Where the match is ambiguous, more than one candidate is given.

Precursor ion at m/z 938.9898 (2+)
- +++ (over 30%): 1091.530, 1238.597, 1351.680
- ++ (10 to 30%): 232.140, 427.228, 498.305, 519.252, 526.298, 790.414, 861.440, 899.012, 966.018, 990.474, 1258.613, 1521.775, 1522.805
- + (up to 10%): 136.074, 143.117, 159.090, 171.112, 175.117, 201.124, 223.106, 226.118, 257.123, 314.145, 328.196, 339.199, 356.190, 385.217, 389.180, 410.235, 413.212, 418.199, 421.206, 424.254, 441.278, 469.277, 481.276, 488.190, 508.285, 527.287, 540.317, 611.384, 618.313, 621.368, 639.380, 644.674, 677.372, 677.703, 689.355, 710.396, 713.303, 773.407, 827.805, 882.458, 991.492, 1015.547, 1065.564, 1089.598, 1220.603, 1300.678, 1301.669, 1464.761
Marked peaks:
y1: 175.117
y2: 232.140
y4: 418.199
y5: 519.252
y6: 618.313
y7: 689.355
y8: 790.414
y9: 861.440
y10: 990.474
y11: 1091.530
y12: 1238.597
y13: 1351.680
y14: 1464.761
y15: 1521.775
b2: 171.112
b5: 356.190
b6: 413.212
b7: 526.298
b8: 639.380
y12-18: 1220.603
b7-18: 508.285
b8-18: 621.368
a2: 143.117
a5: 328.196
a6: 385.217
a7: 498.305
a8: 611.384
internal VT: 201.124
Peptide: AVGGAGLIFTEATAVTADGR
Match probability: 0.99
Could also be: n/a
Modified residues: none | Formula: C81H133N23O28 | Monoisotopic mass: 1875.9690 Da | Mass error: -2.1 ppm | Intensity explained: 65% | Cleavages seen: 15 of 19 | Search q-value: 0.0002

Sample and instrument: Digest: trypsin. Which instrument and fragmentation? LTQ Orbitrap Elite and HCD.